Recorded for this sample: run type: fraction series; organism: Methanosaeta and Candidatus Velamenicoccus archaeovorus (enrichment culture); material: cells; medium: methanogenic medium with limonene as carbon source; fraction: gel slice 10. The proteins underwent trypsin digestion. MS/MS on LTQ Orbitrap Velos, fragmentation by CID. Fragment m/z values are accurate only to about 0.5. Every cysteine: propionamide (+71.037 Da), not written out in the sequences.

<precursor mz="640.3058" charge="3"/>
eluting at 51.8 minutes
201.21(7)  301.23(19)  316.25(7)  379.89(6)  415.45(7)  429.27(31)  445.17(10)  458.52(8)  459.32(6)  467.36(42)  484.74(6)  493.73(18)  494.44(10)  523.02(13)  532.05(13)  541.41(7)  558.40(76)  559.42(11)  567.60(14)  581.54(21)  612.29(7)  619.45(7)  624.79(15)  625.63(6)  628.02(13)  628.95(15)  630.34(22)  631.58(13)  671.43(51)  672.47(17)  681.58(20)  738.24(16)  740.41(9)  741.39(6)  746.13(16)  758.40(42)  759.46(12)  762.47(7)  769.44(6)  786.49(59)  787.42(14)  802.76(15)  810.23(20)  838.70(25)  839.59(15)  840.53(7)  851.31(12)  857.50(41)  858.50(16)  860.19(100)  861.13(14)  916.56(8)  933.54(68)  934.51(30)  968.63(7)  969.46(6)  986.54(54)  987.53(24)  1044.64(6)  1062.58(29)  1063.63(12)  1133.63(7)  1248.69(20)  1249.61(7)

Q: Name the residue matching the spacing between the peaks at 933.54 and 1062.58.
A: For a gap of 129.04, the match is glutamate (E), with residue mass 129.04.

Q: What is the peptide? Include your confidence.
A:
- SLDEGQQVEFDIEQGPK, probability 99%

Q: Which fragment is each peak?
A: 201.21 [b(2)], 301.23 [y(3)], 316.25 [b(3)], 429.27 [y(4)], 445.17 [b(4)], 458.52 [y(8)-18^2+], 467.36 [y(8)^2+], 484.74 [b(9)-18^2+], 493.73 [b(9)^2+], 523.02 [y(9)-18^2+], 532.05 [y(9)^2+], 541.41 [y(5)-17], 558.40 [y(5)], 559.42 [y(5) iso1], 567.60 [b(10)^2+], 581.54 [y(10)^2+], 612.29 [b(6)-18], 624.79 [b(11)^2+], 630.34 [b(6)], 671.43 [y(6)], 672.47 [y(6) iso1], 681.58 [b(12)^2+], 738.24 [y(13)^2+], 740.41 [b(7)-18], 746.13 [b(13)^2+], 758.40 [b(7)], 759.46 [b(7) iso1], 769.44 [y(7)-17], 786.49 [y(7)], 787.42 [y(7) iso1], 802.76 [y(14)^2+], 810.23 [b(14)^2+], 838.70 [b(15)^2+], 857.50 [b(8)], 858.50 [b(8) iso1], 860.19 [y(15)^2+], 933.54 [y(8)], 934.51 [y(8) iso1], 986.54 [b(9)], 987.53 [b(9) iso1], 1044.64 [y(9)-18], 1062.58 [y(9)], 1063.63 [y(9) iso1], 1133.63 [b(10)], 1248.69 [b(11)], 1249.61 [b(11) iso1]

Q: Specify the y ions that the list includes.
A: y3, y4, y5, y6, y7, y8, y9, y10, y13, y14 and y15.

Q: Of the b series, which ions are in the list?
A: b2, b3, b4, b6, b7, b8, b9, b10, b11, b12, b13, b14 and b15.

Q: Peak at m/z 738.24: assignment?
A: mz=738.24; ion=y(13)^2+; description=the last 13 residues (GQQVEFDIEQGPK), charge 2+

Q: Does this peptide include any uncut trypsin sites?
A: None present.